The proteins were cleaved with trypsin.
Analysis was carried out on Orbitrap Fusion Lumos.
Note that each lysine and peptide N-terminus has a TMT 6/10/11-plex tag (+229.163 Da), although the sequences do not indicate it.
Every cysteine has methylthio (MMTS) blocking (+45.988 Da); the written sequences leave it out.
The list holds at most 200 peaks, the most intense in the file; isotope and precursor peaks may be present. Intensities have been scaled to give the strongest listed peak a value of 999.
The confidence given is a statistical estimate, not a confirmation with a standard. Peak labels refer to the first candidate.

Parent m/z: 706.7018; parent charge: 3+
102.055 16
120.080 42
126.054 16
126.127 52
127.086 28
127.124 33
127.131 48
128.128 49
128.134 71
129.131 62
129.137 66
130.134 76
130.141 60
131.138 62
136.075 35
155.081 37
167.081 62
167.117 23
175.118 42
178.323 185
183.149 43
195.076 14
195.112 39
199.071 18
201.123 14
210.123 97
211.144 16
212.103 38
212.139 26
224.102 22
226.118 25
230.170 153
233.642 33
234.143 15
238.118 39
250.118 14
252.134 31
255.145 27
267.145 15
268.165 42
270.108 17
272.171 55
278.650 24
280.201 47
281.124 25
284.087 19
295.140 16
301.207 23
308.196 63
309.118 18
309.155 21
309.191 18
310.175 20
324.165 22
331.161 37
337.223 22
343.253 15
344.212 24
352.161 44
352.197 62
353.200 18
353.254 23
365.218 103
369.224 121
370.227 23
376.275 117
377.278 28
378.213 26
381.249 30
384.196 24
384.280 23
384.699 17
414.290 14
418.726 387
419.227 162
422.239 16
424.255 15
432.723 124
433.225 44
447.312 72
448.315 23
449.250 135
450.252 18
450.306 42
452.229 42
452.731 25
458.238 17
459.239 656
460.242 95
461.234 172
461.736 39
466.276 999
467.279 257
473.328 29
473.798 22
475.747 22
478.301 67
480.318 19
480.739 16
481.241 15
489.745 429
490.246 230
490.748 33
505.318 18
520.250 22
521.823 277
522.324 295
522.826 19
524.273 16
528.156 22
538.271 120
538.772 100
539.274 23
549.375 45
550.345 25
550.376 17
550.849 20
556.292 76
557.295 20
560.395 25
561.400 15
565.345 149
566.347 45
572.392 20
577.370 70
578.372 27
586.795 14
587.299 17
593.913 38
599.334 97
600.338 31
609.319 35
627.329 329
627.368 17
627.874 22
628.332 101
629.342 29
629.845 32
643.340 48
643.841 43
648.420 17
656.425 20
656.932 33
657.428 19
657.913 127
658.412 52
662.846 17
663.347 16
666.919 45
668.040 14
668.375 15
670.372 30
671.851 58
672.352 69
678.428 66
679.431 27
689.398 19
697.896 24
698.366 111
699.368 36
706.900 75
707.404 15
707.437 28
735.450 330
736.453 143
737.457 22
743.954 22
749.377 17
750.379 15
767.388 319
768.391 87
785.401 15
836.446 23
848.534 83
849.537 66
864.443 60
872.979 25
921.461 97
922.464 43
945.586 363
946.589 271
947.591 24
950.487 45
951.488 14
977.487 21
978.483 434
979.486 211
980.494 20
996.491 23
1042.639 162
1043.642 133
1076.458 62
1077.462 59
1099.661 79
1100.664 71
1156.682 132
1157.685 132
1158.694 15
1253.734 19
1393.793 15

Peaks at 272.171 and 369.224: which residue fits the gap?
Gap 97.053: proline (P), residue mass 97.053.

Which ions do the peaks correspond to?
mz,ion
126.127,reporter
127.086,internal PG-CO
127.124,reporter
127.131,reporter
128.128,reporter
128.134,reporter
129.131,reporter
129.137,reporter
130.134,reporter
130.141,reporter
131.138,reporter
155.081,internal PG
167.117,internal PP-CO
175.118,y1
183.149,internal PL-CO
195.112,internal PP
211.144,internal PL
212.103,internal PGG
230.170,tag ion
233.642,y4 2+
234.143,y4 2+ iso1
252.134,internal GPP
255.145,y2-NH3
268.165,internal PLG
270.108,internal GDP
272.171,y2
308.196,internal PPL
309.155,internal PGGP
344.212,b2
352.197,y3-NH3
353.200,y3-NH3 iso1
365.218,internal GPPL
369.224,y3
370.227,y3 iso1
381.249,internal PLGL
449.250,y4-NH3
450.252,y4-NH3 iso1
459.239,b3
460.242,b3 iso1
466.276,y4
467.279,y4 iso1
478.301,internal PPLGL
480.318,internal PLGLV
521.823,y10 2+
522.324,y10 2+ iso1
522.826,y10 2+ iso2
556.292,b4
557.295,b4 iso1
565.345,y5
566.347,y5 iso1
577.370,internal PPLGLV
578.372,internal PPLGLV iso1
599.334,a5
600.338,a5 iso1
609.319,b5-H2O
627.329,b5
627.368,y13 2+
627.874,y13 2+ iso1
628.332,b5 iso1
670.372,a6
678.428,y6
679.431,y6 iso1
698.366,b6
699.368,b6 iso1
735.450,y7
736.453,y7 iso1
737.457,y7 iso2
767.388,b7-H3PO4
768.391,b7-H3PO4 iso1
848.534,y8
849.537,y8 iso1
864.443,b8-H3PO4
921.461,b9-H3PO4
922.464,b9-H3PO4 iso1
945.586,y9
946.589,y9 iso1
947.591,y9 iso2
978.483,b10-H3PO4
979.486,b10-H3PO4 iso1
980.494,b10-H3PO4 iso2
1042.639,y10
1043.642,y10 iso1
1076.458,b10
1077.462,b10 iso1
1099.661,y11
1100.664,y11 iso1
1156.682,y12
1157.685,y12 iso1
1158.694,y12 iso2
1253.734,y13
1393.793,y15-H3PO4

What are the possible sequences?
GGDPAAS(+79.97)PGGPPLGLVPPPR
Confidence: high